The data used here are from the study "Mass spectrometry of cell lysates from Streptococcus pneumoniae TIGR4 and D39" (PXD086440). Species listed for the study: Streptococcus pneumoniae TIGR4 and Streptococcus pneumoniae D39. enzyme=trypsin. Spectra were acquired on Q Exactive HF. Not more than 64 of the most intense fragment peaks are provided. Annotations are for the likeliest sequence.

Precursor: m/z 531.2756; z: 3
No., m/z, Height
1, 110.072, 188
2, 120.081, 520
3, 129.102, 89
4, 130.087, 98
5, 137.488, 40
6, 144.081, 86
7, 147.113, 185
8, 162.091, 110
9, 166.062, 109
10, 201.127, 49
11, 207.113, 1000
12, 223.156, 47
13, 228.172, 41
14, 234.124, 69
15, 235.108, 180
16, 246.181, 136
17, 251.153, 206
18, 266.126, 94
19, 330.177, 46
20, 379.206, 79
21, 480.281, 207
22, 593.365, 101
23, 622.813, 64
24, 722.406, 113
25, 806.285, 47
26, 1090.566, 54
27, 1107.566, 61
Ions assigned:
- imm. H, 110.072
- imm. F, 120.081
- y1-H2O, 129.102
- y1-NH3, 130.087
- y1, 147.113
- a2, 207.113
- y2-H2O, 228.172
- b4-H2O++, 234.124
- b2, 235.108
- y2, 246.181
- int HQ, 266.126
- b3-H2O, 330.177
- int IHQ, 379.206
- y4, 480.281
- y5, 593.365
- y10++, 622.813
- y6, 722.406
- y9, 1107.566
Candidate sequences:
1. SFIHQQEEISFVK (99%)
Modifications: none
Formula: C73H110N18O22
Share of listed intensity explained: 81%
Bonds covered: 8 of 12
From protein: Aspartate--ammonia ligase (asnA, Q04IJ8)
Taxon: Streptococcus pneumoniae
Neutral mass: 1590.805 Da